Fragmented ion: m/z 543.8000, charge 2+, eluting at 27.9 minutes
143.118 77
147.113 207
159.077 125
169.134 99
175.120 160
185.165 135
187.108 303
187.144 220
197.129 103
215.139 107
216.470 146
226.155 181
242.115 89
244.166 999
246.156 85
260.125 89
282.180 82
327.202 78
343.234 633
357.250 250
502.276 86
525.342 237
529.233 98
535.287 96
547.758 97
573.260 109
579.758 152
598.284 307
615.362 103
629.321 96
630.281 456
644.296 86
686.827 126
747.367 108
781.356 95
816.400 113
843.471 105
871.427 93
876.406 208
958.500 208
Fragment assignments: 175.120 -> y1, 246.156 -> y2, 502.276 -> y4, 615.362 -> y5, 843.471 -> y7, 958.500 -> y8, 535.287 -> parent-NH3^2
Suggested sequence: KDDLLQQAR - fairly high
Modifications: none; Intensity explained: 12%; Backbone bonds with an ion: 6 of 8; Protein match: E3 ubiquitin-protein ligase AMFR (AMFR, A0AAA9S2W8); Protein's organism: Bos taurus; Neutral mass: 1085.585 Da; Residues the ladder does not order: D3-L4
Likely interfering peptide: TGTITTFEHAHNM(ox)R/3 at m/z 544.59, with 159.077 -> b2, 260.125 -> b3, 573.260 -> y4, 644.296 -> y5, 781.356 -> y6

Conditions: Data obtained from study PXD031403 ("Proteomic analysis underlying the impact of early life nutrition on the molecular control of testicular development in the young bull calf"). This sample is of Bos taurus origin. Conditions of this sample: material: testes parenchyma. For digestion, trypsin was used. The spectra come from Q Exactive, and fragmentation was by HCD.